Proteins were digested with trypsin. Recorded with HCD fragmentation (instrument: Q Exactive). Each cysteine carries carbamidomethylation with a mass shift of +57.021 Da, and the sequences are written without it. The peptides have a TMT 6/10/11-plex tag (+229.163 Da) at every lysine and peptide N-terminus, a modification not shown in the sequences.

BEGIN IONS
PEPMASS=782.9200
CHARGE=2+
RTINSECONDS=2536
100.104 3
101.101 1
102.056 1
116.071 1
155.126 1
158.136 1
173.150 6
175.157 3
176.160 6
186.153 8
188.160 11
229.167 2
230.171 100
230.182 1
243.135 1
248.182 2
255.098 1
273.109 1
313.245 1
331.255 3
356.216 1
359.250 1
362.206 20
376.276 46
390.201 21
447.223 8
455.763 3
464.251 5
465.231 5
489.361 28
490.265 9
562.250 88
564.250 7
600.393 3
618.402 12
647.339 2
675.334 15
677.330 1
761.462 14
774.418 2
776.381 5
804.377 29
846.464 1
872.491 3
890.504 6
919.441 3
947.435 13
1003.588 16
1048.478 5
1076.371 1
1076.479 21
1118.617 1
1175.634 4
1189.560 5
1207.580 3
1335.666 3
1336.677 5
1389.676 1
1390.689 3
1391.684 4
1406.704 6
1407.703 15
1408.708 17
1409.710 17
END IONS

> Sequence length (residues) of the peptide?
Residues: 9.

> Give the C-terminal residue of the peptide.
K, lysine.

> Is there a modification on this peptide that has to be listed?
Yes (methylation on E6).

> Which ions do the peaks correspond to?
[(376.28, "y_1 +K"), (489.36, "y_2 +L"), (618.40, "y_3 +E"), (761.46, "y_4 +E(+14.02)"), (890.50, "y_5 +E"), (1003.59, "y_6 +L"), (1118.62, "y_7 +D"), (1175.63, "y_8 +G"), (390.20, "b_1 +C"), (447.22, "b_2 +G"), (562.25, "b_3 +D"), (675.33, "b_4 +L"), (804.38, "b_5 +E"), (947.44, "b_6 +E(+14.02)"), (1076.48, "b_7 +E"), (1189.56, "b_8 +L"), (359.25, "y_1-NH3"), (600.39, "y_3-H2O"), (872.49, "y_5-H2O"), (362.21, "a_1"), (647.34, "a_4"), (776.38, "a_5"), (919.44, "a_6"), (1048.48, "a_7"), (243.14, "internal-LE"), (255.10, "internal-EE(+14.02)-H2O"), (273.11, "internal-EE(+14.02)"), (102.06, "immonium E"), (230.17, "cleaved tag")]

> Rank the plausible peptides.
CGDLEE(+14.02)ELK (0.90)

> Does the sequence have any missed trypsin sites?
It has none.

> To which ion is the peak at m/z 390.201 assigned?
m/z 390.201, ion b_1, the first residue (C), charge 1+.

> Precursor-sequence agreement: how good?
The m/z calculates to 782.9183, so the error is +2.2 ppm.